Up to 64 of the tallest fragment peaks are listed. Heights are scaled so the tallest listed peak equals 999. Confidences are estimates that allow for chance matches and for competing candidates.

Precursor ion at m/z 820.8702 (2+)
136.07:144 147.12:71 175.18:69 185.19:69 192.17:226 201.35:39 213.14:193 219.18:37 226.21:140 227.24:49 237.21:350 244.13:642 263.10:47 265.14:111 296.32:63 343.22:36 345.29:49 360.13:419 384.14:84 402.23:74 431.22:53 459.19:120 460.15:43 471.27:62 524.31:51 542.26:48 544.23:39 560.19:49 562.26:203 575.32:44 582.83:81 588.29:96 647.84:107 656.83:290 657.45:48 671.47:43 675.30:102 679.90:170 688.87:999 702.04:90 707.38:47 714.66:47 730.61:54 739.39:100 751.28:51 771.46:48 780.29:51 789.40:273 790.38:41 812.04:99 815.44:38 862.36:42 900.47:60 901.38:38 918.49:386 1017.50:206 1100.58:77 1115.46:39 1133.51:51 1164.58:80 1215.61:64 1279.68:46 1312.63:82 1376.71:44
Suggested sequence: YTPDM(ox)VENIC(cam)GTPK
Estimated confidence: 0.99
Could also be: n/a
Modified residues: oxidation on M5 and carbamidomethylation on C10; Molecular formula: C69H109N17O25S2; Calculated monoisotopic mass: 1639.7222 Da; Cleavages seen: 12 of 13; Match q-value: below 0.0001; Measured neutral mass: 1639.726 Da; Stretches of unproven order: P3-D4
Ions assigned: y1 = 147.12; y2-H2O = 226.21; a2 = 237.21; y2 = 244.13; b2 = 265.14; y3 = 345.29; y4-H2O = 384.14; y4 = 402.23; b4-H2O = 459.19; b4-H2O M+1 = 460.15; y5-H2O = 544.23; y5 = 562.26; y10++ = 582.83; y6 = 675.30; y12-H2O++ = 679.90; y12++ = 688.87; y13++ = 739.39; y7-H2O = 771.46; y7 = 789.40; y7 M+1 = 790.38; parent-H2O++ = 812.04; y8-H2O = 900.47; y8 = 918.49; y9 = 1017.50; y10 = 1164.58; y12 = 1376.71

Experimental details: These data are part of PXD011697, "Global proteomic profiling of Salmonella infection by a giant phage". organism=Salmonella phage SPN3US. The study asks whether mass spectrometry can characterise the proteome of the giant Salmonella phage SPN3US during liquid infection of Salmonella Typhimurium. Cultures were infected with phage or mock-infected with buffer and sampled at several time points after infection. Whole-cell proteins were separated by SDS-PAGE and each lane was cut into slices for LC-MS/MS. The proteins were cleaved with trypsin. Spectrometer: Orbitrap Fusion Lumos. Low-resolution MS/MS; allow 0.5 m/z on fragment masses.